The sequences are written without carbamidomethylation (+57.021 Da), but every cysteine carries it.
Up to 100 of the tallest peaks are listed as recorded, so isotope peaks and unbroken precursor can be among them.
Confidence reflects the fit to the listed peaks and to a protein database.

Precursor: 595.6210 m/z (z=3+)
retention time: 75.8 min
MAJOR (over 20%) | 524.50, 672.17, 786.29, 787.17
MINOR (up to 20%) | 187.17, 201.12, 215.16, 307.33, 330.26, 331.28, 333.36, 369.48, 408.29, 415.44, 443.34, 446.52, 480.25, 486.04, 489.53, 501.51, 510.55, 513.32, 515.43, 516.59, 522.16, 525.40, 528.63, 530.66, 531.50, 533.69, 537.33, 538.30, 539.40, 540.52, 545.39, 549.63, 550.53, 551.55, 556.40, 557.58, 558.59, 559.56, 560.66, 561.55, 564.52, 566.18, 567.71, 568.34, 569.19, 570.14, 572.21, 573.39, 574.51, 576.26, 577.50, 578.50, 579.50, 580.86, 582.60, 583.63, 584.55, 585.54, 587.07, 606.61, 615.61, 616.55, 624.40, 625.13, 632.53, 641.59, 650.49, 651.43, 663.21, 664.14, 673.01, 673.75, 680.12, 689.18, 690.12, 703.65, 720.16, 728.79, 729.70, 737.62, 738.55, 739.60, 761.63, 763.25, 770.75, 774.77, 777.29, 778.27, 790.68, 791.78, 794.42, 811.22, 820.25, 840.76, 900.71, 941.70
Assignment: RQ(+0.98)DIKSDGFSIETCK
Posterior probability: 0.40
Other contenders: RQDIKSDGFSIETCK selected as M+1 (0.25); something else (0.35)
A deamidated peptide is hard to tell from a heavier isotope of the unmodified one.
Marked peaks for the first candidate:
408.29  y3+
537.33  y4+
538.30  y4+ M+1
650.49  y5+
651.43  y5+ M+1
737.62  y6+

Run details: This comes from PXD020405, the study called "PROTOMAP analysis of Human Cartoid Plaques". Sample origin: Homo sapiens. Sample conditions: material: carotid atherosclerotic plaque tissue; clinical group: carotid atherosclerosis; method: SDS-PAGE in-gel tryptic digest, label-free LC-MS/MS; fraction: gel band 7. Digestion protease: trypsin. Precursors were fragmented using CID. Fragment m/z values are accurate only to about 0.5.